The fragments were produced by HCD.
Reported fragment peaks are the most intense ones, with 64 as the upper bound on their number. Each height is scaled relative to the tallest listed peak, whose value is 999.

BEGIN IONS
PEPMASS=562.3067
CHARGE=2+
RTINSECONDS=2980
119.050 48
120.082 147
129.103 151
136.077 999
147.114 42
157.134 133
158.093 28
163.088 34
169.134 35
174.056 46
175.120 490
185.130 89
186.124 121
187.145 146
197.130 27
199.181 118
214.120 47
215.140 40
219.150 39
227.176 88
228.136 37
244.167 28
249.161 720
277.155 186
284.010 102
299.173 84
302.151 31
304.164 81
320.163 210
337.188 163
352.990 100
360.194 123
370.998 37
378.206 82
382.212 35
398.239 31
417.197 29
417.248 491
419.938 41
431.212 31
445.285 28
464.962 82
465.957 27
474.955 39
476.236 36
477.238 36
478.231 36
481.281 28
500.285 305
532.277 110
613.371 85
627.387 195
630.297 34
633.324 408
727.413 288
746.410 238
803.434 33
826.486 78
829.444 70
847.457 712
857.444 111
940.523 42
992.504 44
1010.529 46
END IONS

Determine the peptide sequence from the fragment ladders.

Precursor at m/z 562.3067 and 2+, hence neutral mass 1122.599 Da.

y series, reading in from the C-terminus, initial value water plus a proton (19.018):
y1 175.120: +156.102 = R
y2 304.164: +129.044 = E
y3 417.248: +113.084 = L/I
y4 532.277: +115.029 = D
y5 633.324: +101.047 = T
y6 746.410: +113.086 = L/I
y7 847.457: +101.047 = T
y8 1010.529: +163.072 = Y
Gap from the last y ion to MH+: 113.08 = L/I

Take a proton (1.007) as the start and read the b series from the N-terminus:
b2 277.155: +276.148 = a gap consistent with L/I + Y
b3 378.206: +101.051 = T

Result: LYTLTDLER, 1122.592 Da (calculated). The steps do not tell L from I, so the letters chosen there are not shown by the ladders.

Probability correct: 0.99
Assigned peaks: {"136.077": "imm(Y)", "158.093": "y1-NH3", "175.120": "y1", "187.145": "int TL-CO", "197.130": "int TL-H2O", "215.140": "int TL", "249.161": "a2", "277.155": "b2", "304.164": "y2", "360.194": "b3-H2O", "378.206": "b3", "417.248": "y3", "532.277": "y4", "633.324": "y5", "746.410": "y6", "829.444": "y7-H2O", "847.457": "y7", "992.504": "y8-H2O", "1010.529": "y8"}